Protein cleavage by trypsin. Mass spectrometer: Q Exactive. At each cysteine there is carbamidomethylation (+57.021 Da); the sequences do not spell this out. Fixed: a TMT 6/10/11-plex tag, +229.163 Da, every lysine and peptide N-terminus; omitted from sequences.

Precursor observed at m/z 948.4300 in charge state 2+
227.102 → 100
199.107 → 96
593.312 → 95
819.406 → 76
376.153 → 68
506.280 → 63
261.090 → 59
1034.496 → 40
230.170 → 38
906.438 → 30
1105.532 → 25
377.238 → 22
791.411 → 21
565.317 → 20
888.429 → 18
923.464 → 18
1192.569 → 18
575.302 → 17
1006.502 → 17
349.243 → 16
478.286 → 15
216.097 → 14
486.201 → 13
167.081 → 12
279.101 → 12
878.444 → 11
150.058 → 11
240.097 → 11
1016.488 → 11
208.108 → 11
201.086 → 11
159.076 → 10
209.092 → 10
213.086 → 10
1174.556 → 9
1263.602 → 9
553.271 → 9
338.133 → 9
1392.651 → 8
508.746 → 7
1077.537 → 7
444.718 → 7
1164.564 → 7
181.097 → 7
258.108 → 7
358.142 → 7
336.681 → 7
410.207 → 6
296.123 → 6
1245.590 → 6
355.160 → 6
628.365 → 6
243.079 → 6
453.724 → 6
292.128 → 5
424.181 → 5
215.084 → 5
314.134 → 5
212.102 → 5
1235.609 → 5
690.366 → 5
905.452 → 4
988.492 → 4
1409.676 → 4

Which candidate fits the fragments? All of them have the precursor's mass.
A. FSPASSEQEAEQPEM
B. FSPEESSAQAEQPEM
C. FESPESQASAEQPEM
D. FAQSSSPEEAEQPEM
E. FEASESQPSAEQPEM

Answer C: FESPESQASAEQPEM.

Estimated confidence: firm, 99%
Assignments: 150.058 y_1, 279.101 y_2, 376.153 y_3, 377.238 b_1, 506.280 b_2, 593.312 b_3, 690.366 b_4, 819.406 b_5, 906.438 b_6, 1034.496 b_7, 1105.532 b_8, 1192.569 b_9, 1263.602 b_10, 1392.651 b_11, 261.090 y_2-H2O, 358.142 y_3-H2O, 486.201 y_4-H2O, 575.302 b_3-H2O, 888.429 b_6-H2O, 1016.488 b_7-H2O, 1174.556 b_9-H2O, 1245.590 b_10-H2O, 349.243 a_1, 478.286 a_2, 565.317 a_3, 791.411 a_5, 878.444 a_6, 1006.502 a_7, 1077.537 a_8, 1164.564 a_9, 1235.609 a_10, 159.076 internal-AS, 199.107 internal-PE-CO, 201.086 internal-AE, 209.092 internal-PE-H2O, 216.097 internal-SQ, 227.102 internal-PE, 240.097 internal-EQ-H2O, 258.108 internal-EQ, 296.123 internal-ESP-H2O, 314.134 internal-ESP, 355.160 internal-EQP, 230.170 tag ion